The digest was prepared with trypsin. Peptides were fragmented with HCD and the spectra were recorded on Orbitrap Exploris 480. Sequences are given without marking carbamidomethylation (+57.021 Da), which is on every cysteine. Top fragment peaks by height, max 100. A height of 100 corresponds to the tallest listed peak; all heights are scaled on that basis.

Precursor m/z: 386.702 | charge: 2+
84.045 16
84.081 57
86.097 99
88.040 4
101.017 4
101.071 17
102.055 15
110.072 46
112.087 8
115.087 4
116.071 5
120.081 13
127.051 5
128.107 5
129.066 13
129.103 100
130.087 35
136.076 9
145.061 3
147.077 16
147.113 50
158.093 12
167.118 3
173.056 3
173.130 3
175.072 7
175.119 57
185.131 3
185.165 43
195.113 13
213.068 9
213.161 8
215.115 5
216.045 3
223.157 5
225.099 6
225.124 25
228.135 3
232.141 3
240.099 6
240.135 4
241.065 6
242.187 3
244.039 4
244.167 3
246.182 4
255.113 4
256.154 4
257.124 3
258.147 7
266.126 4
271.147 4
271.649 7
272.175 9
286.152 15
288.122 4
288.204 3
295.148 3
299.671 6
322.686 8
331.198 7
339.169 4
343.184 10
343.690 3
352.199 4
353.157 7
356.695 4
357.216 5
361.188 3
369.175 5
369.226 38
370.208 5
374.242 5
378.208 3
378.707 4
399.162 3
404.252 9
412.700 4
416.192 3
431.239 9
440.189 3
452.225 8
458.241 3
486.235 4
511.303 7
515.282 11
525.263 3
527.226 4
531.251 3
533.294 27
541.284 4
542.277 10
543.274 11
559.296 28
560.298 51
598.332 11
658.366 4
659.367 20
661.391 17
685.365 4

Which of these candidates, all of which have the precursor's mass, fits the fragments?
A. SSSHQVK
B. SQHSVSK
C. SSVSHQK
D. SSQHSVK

SSSHQVK, labeled A. Matched b and y ions per candidate: 12 for A, 5 for B, 6 for C and 9 for D.

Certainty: confident
Fragment matches: y1 at 147.113 | y2 at 246.182 | y3 at 374.242 | y4 at 511.303 | y4 2+ at 256.154 | y5 at 598.332 | y5 2+ at 299.671 | y6 at 685.365 | y6 2+ at 343.184 | b2 at 175.072 | b4 at 399.162 | b5 at 527.226 | y1-H2O at 129.103 | y1-NH3 at 130.087 | y3-NH3 at 357.216 | b5-H2O 2+ at 255.113 | a2 at 147.077 | Imm-Q-NH3 at 84.045 | Imm-K-NH3 at 84.081 | Imm-Q at 101.071 | Imm-H at 110.072